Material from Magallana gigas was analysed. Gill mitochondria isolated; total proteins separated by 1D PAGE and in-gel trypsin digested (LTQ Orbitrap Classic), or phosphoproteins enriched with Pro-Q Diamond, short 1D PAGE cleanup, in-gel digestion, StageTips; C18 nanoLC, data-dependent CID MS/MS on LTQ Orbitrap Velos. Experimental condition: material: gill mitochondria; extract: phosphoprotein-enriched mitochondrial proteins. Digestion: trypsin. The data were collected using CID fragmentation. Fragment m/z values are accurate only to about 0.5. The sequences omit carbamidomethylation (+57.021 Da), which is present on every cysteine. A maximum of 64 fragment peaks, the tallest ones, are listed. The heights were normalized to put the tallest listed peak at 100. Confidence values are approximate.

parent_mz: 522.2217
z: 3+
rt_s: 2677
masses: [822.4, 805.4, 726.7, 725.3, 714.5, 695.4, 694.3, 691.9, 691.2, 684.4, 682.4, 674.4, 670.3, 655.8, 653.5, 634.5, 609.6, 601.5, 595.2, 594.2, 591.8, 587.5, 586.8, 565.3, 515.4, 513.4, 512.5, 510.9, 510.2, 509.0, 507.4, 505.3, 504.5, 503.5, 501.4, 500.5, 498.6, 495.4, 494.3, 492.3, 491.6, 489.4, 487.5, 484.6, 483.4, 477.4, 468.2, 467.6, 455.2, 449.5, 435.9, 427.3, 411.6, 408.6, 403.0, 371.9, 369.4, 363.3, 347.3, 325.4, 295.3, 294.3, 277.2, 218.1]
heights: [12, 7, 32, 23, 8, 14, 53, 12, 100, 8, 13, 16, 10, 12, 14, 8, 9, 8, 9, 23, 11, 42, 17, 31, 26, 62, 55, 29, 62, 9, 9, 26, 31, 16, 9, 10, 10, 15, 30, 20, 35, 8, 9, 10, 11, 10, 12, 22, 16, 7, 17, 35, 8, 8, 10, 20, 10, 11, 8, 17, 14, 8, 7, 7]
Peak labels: 218.1 (y2 +AK); 347.3 (y3 +E); 494.3 (y4 +F); 565.3 (y5 +A); 694.3 (y6 +E); 822.4 (y7 +Q); 411.6 (y7 2+); 477.4 (y8 2+ +M); 674.4 (b11 2+); 805.4 (y7-NH3); 594.2 (b5-H2O); 427.3 (b7-H2O 2+); 491.6 (b8-H2O 2+); 609.6 (b10 2+ or y10 2+); 595.2 (b5-H2O isotope); 695.4 (y6 isotope)
Best hit: EGCHQMQEAFEAK [confident, 99%]
Calculated mass: 1563.6446 Da
Error: -0.9 ppm
Observed mass: 1563.643 Da